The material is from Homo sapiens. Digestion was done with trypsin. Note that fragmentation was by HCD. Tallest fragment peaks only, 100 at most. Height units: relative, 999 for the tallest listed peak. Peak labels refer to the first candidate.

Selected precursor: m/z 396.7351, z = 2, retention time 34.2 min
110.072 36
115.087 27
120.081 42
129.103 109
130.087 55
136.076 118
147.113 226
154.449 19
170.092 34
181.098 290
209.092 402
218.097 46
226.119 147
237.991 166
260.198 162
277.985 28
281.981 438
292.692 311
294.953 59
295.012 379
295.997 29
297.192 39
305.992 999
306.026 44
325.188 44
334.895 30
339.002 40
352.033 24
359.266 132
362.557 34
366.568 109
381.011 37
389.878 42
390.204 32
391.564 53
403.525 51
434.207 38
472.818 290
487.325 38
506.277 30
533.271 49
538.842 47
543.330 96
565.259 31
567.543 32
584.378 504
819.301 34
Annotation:
ion	m/z
y1-H2O	129.103
y1-NH3	130.087
y1	147.113
a2	181.098
b2	209.092
y2	260.198
y5^2+	292.692
int(PQV)	325.188
y3	359.266
b4	434.207
y4	487.325
b5	533.271
y5	584.378
Best candidate: [Gln->pyro-Glu]-QPPQVLK (0.99)
Modifications: cyclisation to pyroglutamate on the N-terminus; Calculated mass: 791.4541 Da; Precursor error: +1.9 ppm; Bond coverage: 5 of 6; Precursor neutral mass: 791.456 Da